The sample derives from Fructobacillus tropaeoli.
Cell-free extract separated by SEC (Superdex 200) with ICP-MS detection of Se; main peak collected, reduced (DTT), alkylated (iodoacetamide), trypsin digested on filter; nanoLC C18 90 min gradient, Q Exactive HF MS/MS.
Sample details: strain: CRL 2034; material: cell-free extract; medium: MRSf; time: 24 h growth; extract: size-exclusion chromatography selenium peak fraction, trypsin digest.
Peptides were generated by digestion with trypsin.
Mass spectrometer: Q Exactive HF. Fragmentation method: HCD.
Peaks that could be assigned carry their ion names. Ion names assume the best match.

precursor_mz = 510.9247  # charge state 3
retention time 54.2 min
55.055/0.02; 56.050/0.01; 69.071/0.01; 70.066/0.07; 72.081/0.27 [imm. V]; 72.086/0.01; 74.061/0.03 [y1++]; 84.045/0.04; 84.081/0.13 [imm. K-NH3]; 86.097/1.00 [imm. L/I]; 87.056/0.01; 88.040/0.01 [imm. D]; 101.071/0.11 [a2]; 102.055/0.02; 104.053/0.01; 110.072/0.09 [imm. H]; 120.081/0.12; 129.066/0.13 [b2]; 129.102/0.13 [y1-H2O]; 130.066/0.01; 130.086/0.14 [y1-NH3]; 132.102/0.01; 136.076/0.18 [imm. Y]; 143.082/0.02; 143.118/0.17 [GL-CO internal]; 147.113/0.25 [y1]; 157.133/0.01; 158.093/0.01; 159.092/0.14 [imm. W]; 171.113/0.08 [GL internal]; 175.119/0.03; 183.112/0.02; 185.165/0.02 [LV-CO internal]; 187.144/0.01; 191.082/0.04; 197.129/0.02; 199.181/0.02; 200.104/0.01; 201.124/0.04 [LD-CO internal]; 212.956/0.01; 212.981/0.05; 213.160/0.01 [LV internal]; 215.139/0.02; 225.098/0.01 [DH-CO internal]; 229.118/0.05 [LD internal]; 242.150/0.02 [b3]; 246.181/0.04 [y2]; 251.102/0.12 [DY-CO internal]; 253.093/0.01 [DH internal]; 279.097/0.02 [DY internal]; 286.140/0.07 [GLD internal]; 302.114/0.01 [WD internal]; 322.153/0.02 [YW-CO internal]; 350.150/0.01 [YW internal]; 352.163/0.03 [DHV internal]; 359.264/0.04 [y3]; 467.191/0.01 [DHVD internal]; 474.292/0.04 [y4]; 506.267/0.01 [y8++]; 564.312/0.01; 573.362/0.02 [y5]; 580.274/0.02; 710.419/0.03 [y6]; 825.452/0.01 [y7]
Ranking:
* AGLDYWDHVDLVK [99%]
Formula: C71H103N17O21 | Intensity explained: 84% | Bonds covered: 10 of 12 | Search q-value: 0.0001 | Source protein: Putative tRNA (cytidine(34)-2'-O)-methyltransferase (FTRO_0021700, A0A3F3HDC2) | Location: 48-60 | Precursor neutral mass: 1529.752 Da | Residues the ladder does not order: A1-G2, D4-Y5